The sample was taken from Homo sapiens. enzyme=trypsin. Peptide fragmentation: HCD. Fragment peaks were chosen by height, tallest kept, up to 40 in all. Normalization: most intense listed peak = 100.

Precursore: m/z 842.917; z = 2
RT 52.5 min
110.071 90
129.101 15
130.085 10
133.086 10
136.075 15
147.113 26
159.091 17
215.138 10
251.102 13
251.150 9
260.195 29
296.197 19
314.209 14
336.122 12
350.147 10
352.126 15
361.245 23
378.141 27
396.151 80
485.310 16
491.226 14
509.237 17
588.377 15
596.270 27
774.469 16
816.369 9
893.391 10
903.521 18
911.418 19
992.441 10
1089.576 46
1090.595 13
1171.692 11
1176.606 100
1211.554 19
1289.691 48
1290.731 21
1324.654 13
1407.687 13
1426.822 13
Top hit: (ac)-TDHLSWEWNLTIK
Conf.: secure, 99%
Could also be: none in contention
Elemental formula: C78H113N19O23; Monoisotopic mass: 1683.8257 Da; Intensity explained: 67%; Bond coverage: 7 of 12; Source protein: Rho GDP-dissociation inhibitor 1 (ARHGDIA, P52565); Protein positions: 187-199; Precursor neutral mass: 1683.819 Da; Residues the ladder does not order: T1-H3, W6-W8, N9-L10
What each peak is:
110.071	imm. H
129.101	y1-18
130.085	y1-17
147.113	y1
159.091	imm. W
215.138	internal-LT
251.150	internal-HL
260.195	y2
361.245	y3
378.141	b3-18
396.151	b3
491.226	b4-18
509.237	b4
588.377	y5
596.270	b5
893.391	b7-18
1089.576	y8
1176.606	y9
1289.691	y10